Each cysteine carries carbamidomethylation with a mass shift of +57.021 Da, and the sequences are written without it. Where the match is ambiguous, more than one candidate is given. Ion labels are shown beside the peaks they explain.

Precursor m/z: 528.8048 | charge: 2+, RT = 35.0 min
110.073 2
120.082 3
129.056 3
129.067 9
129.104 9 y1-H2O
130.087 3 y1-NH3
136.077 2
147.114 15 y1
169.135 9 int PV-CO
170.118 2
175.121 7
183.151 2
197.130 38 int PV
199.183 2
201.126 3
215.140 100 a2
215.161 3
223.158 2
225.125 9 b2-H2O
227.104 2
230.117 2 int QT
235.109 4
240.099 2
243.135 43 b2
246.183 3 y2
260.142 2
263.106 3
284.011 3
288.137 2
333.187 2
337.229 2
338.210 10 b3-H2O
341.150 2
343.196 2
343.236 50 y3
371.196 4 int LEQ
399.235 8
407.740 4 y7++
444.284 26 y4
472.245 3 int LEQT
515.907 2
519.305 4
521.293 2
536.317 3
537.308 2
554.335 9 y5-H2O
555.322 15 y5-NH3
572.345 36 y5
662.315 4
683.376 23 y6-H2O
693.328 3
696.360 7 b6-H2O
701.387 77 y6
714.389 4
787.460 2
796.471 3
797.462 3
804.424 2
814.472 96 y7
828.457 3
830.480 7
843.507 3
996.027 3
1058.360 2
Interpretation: Q[+0.9840]ILEQTPVK [very high]
Elemental formula: C47H81N11O16
Explained intensity: 82%
Backbone bonds with an ion: 7 of 8
Protein: Transient receptor potential cation channel subfamily V member 5 (TRPV5, Q9NQA5)
Order taken from the database: Q1-I2

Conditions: Taxon: Homo sapiens. Cleaved with trypsin. How were the ions fragmented? By HCD.